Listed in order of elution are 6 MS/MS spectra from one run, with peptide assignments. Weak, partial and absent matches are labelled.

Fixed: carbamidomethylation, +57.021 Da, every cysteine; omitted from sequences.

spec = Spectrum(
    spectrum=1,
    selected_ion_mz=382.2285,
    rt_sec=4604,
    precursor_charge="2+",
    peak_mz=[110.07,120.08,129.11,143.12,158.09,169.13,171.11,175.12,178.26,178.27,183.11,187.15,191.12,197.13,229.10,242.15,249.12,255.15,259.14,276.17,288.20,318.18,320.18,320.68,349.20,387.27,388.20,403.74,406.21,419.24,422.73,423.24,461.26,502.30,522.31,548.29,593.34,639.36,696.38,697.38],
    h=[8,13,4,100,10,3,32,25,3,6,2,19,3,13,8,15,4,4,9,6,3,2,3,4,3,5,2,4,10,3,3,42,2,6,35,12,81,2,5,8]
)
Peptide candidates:
#1 GLAVFTR, strong, 85%
#2 something else, very weak, 15%
Explained peaks: 120.08 immonium F; 143.12 a2; 158.09 y1-NH3; 171.11 b2; 175.12 y1; 242.15 b3; 249.12 int(FT); 259.14 y2-NH3; 276.17 y2; 318.18 int(AVF); 406.21 y3-NH3; 423.24 y3; 522.31 y4; 593.34 y5
Probably co-isolated: INAFGHDVLR/3 at m/z 381.21, with 288.20 y2; 387.27 y3; 502.30 y4; 639.36 y5; 696.38 y6

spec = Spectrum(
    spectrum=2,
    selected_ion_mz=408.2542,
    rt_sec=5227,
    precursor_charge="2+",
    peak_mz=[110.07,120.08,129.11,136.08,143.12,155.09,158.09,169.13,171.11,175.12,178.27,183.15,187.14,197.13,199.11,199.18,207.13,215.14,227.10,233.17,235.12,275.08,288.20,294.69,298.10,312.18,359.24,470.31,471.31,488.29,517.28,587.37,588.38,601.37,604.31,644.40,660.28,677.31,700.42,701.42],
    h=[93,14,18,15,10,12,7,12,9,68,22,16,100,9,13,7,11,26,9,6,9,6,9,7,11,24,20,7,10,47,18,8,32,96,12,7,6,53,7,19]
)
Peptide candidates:
#1 TLIEALR, strong, 90%
Explained peaks: 158.09 y1-NH3; 175.12 y1; 187.14 a2; 197.13 b2-H2O; 215.14 b2; 288.20 y2; 359.24 y3; 488.29 y4; 601.37 y5

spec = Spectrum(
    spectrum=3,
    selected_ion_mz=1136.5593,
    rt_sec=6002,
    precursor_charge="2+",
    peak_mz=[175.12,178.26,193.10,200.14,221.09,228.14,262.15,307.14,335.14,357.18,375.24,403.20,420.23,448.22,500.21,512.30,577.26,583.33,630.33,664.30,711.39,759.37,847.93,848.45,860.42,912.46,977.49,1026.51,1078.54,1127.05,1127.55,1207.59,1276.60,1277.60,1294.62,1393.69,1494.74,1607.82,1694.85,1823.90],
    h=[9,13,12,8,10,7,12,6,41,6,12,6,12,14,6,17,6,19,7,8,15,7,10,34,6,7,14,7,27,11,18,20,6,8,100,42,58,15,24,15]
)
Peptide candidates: unidentified
Seems to contain ions of: GYNIESLTVSETEHQAHLSR/2 at m/z 1136.06, with 175.12 y1; 221.09 b2; 262.15 y2; 335.14 b3; 375.24 y3; 448.22 b4; 512.30 y4; 577.26 b5; 583.33 y5; 664.30 b6; 711.39 y6; 848.45 y7; 977.49 b9; 1078.54 y9; 1207.59 y10; 1294.62 b12; 1393.69 y12; 1494.74 y13; 1607.82 y14; 1694.85 y15; 1823.90 y16

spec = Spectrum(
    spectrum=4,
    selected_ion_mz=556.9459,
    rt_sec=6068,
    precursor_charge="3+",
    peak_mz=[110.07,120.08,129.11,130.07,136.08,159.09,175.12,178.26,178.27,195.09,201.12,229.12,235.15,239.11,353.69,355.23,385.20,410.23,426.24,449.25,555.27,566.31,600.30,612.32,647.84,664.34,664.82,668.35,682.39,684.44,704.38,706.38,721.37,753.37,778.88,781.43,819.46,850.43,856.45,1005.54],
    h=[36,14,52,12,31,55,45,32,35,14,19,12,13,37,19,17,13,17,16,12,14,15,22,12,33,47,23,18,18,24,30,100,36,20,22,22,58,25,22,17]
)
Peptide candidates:
#1 ETAGSDVDILIDAHGR, moderate, 75%
#2 something else, very weak, 25%
Explained peaks: 110.07 immonium H; 175.12 y1; 555.27 y5; 612.32 y11(2+); 668.35 y6; 781.43 y7

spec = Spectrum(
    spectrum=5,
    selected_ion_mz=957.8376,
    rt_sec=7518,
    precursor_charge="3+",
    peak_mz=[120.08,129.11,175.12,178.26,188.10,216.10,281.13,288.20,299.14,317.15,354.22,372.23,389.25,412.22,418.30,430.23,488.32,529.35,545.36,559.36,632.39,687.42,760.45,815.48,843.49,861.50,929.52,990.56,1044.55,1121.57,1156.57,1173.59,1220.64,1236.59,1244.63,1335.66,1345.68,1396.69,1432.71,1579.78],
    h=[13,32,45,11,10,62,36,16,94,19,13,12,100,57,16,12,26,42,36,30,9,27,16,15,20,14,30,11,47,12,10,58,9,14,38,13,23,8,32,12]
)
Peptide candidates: unidentified

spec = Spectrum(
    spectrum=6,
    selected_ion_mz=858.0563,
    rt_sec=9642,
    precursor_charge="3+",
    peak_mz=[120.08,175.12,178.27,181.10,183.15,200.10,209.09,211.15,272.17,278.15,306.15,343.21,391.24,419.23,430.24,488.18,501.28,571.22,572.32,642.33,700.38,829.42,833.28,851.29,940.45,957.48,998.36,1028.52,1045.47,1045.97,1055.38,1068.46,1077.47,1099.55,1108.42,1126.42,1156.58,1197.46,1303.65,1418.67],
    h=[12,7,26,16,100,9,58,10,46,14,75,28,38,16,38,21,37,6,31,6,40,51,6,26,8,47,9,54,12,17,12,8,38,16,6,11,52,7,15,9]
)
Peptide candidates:
#1 (pyro)-QPPLPSGMDTM(ox)DFGAAQEQAASAPR, weak, 50%
#2 (pyro)-QPPLPSGM(ox)DTMDFGAAQEQAASAPR, weak, 45%
Positional isomers that this scan does not fully resolve.
Explained peaks for the first candidate: 120.08 immonium F; 175.12 y1; 181.10 a2; 183.15 int(PL-CO); 200.10 int(AQ); 209.09 b2; 211.15 int(PL); 272.17 y2; 278.15 a3; 306.15 b3; 343.21 y3; 391.24 a4; 419.23 b4; 430.24 y4; 488.18 int(PSGMD); 501.28 y5; 572.32 y6; 642.33 b7-H2O; 700.38 y7; 829.42 y8; 940.45 y9-NH3; 957.48 y9; 1028.52 y10; 1045.47 y21-CH4SO(2+); 1045.97 y21-CH4SO(2+) 13C; 1068.46 y21-H2O(2+); 1077.47 y21(2+); 1099.55 y11; 1156.58 y12; 1303.65 y13; 1418.67 y14

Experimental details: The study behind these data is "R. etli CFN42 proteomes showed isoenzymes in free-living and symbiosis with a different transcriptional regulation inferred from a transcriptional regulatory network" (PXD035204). In terms of species, the sample is from Rhizobium etli CFN 42. Cells lysed in urea/CHAPS, reduced, alkylated with IAA, ethanol-precipitated, lysines chemically acetylated, trypsin-digested, SDC removed; nano-LC-MS/MS on Orbitrap, MaxQuant label-free identification. The sample: strain: CFN42; material: bacteroids from root nodules; setting: symbiosis with Phaseolus vulgaris; time: 18 days post-inoculation. Protease used: trypsin. Instrument: LTQ, HCD.